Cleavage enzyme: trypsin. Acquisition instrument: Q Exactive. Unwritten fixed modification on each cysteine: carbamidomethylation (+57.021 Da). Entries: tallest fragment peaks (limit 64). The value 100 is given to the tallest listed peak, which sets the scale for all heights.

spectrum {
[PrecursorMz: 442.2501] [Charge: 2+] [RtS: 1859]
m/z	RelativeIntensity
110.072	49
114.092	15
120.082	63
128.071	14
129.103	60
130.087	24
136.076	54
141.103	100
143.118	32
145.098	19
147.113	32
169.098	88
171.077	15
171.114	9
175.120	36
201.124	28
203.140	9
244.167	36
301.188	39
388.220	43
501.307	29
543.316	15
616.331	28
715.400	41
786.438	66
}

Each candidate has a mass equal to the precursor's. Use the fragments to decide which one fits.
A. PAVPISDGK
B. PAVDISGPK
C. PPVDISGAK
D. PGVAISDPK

Answer: B
How many b and y ions does each candidate match? 5 for A, 9 for B, 2 for C and 3 for D.

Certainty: high, 99%
Marked peaks: y1 at 147.113, y2 at 244.167, y3 at 301.188, y4 at 388.220, y5 at 501.307, y6 at 616.331, y7 at 715.400, y8 at 786.438, b2 at 169.098, y1-18 at 129.103, y1-17 at 130.087, a2 at 141.103, internal AV-28 at 143.118, internal AV at 171.114, internal IS at 201.124